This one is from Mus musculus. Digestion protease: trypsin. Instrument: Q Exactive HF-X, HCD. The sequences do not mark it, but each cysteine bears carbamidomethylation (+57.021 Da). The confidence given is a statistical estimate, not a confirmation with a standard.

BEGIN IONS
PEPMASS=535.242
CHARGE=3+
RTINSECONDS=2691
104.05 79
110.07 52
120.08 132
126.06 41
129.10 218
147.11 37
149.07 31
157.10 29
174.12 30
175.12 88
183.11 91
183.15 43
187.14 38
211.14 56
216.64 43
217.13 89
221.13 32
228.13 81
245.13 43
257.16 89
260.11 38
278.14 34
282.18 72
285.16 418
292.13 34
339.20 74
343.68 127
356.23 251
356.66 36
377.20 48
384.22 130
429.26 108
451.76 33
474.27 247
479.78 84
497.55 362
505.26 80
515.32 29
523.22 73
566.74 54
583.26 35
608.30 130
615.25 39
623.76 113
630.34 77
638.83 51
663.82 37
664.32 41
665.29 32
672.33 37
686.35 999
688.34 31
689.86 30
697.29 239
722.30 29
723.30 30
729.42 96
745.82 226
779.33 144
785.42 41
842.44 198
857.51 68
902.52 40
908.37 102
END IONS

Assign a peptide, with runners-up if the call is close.
IPFNSHEGGCGAAMR 0.99

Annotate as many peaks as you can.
[(104.05, "imm. M"), (110.07, "imm. H"), (120.08, "imm. F"), (175.12, "y1"), (183.15, "a2"), (211.14, "b2"), (377.20, "y3"), (497.55, "y14³⁺"), (505.26, "y5"), (523.22, "y10²⁺"), (566.74, "y11²⁺"), (623.76, "y12²⁺"), (665.29, "y6"), (697.29, "y13²⁺"), (722.30, "y7"), (745.82, "y14²⁺"), (779.33, "y8"), (908.37, "y9")]